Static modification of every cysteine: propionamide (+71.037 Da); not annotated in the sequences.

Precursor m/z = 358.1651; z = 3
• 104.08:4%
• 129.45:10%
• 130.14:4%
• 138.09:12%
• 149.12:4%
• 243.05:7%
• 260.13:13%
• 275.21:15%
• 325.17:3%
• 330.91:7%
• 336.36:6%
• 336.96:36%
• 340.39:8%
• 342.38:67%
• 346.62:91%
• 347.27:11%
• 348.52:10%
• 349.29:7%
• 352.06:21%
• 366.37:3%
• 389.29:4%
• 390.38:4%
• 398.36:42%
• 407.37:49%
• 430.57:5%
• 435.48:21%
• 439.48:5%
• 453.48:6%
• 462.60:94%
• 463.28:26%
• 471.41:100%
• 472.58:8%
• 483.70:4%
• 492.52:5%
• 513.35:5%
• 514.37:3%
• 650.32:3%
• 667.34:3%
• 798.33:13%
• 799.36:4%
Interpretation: MQEFM[Oxidation]DKK (near certain)
Formula: C45H73N11O15S2
Protein match: Proline--tRNA ligase 2 (proS2, Q18CD7)
Position in protein: 55-62
Organism: Clostridioides difficile
Labelled peaks: 130.14 -> y1-NH3+ | 138.09 -> y2++ | 243.05 -> b2-NH3+ | 260.13 -> b2+ | 275.21 -> y2+ | 342.38 -> b5++ | 389.29 -> b3+ | 390.38 -> y3+ | 398.36 -> y6-H2O++ | 407.37 -> y6++ | 471.41 -> y7++ | 667.34 -> y5-NH3+ | 798.33 -> b6+ | 799.36 -> b6+ 13C

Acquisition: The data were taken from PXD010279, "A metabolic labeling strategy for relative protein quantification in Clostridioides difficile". This one is from Clostridioides difficile 630. Conditions of this sample: strain: 630Δerm; material: cells; extract: cytosolic protein fraction; medium: brain heart infusion (BHI) complex medium; time: late exponential phase; internal standard: 15N-labelled cells grown on 15N-CDCM. Cleaved with trypsin. MS instrument: LTQ Orbitrap Velos | fragmentation: CID. Low-resolution MS/MS; allow 0.5 m/z on fragment masses.